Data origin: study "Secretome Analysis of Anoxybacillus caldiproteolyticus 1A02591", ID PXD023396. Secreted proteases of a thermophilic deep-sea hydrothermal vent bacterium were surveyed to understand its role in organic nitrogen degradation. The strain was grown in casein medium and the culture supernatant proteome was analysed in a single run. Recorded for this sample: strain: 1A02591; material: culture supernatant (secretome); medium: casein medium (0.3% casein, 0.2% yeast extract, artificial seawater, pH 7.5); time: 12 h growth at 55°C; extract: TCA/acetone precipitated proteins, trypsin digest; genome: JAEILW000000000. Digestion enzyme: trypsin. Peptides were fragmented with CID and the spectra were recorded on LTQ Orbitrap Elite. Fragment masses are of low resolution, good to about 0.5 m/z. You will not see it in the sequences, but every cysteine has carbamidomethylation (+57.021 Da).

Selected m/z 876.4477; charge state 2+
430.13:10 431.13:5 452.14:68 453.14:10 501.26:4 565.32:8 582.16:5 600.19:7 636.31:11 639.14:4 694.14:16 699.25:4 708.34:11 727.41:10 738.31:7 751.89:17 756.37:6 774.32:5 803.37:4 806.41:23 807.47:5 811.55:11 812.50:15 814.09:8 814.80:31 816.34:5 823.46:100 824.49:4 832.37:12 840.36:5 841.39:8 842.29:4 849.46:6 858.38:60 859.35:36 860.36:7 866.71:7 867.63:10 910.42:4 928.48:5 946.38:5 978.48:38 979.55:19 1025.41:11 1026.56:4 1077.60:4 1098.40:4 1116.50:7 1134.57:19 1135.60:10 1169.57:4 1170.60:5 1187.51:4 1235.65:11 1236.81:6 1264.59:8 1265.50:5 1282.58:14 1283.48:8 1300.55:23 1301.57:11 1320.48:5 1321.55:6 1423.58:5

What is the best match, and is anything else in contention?
EAQSTTGVGDGIAIPHAK (confidence 0.99)

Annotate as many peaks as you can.
y4 452.14; y10 978.48; y8 806.41; b14 1300.55; y12 1134.57; y10 M+1 979.55; b14-H2O 1282.58; y13 1235.65; b14 M+1 1301.57; y6 636.31; y4 M+1 453.14; y12 M+1 1135.60; precursor-H2O++ 867.63; b14-H2O M+1 1283.48; y5 565.32; b6-H2O 600.19; b12 1116.50; b8-H2O 756.37; y13 M+1 1236.81; b10 946.38; y8 M+1 807.47; b10-H2O 928.48; b8 774.32; b13-NH3 1170.60; b12-H2O 1098.40; y11 1077.60; b13 1187.51; b13-H2O 1169.57